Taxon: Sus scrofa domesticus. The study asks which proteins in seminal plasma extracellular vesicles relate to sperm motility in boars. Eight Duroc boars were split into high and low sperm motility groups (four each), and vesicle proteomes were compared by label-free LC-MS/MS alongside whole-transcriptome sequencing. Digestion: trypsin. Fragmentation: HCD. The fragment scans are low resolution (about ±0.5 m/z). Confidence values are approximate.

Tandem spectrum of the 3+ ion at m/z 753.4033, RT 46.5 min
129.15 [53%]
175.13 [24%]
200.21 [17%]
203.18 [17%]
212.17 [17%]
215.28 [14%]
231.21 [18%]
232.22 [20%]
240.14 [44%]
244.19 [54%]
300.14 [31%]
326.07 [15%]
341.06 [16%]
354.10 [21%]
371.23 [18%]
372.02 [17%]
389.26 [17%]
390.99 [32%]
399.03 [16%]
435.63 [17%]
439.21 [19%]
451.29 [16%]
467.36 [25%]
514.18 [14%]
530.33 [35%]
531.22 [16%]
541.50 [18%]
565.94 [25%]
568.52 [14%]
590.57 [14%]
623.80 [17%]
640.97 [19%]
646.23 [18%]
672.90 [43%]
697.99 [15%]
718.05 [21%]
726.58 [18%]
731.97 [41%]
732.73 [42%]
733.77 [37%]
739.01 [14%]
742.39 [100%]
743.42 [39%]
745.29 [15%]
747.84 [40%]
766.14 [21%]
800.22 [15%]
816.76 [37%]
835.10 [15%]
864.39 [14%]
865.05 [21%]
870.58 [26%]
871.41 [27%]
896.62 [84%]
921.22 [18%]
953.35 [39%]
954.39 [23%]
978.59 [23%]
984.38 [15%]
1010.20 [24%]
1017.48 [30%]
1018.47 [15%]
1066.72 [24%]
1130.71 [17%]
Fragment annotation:
m/z 175.13: y_1
m/z 530.33: y_4
m/z 742.39: y_6
m/z 870.58: y_7
m/z 1017.48: y_8
m/z 1130.71: y_9
m/z 565.94: y_9^2
m/z 672.90: y_11^2
m/z 766.14: y_12^2
m/z 816.76: y_13^2
m/z 896.62: y_14^2
m/z 953.35: y_15^2
m/z 1010.20: y_16^2
m/z 240.14: b_2
m/z 354.10: b_3
m/z 467.36: b_4
m/z 865.05: b_14^2
m/z 212.17: a_2
m/z 531.22: y_4 iso1
m/z 743.42: y_6 iso1
m/z 1018.47: y_8 iso1
What it could be: {"(-17.03)-QKNLC(+57.02)TWTILM(+15.99)KPDQKVR": "very high, 99%"}
Theoretical neutral mass: 2257.1711 Da; Precursor error: +7.5 ppm; Bonds covered: 12 of 17; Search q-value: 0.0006; Neutral mass: 2257.188 Da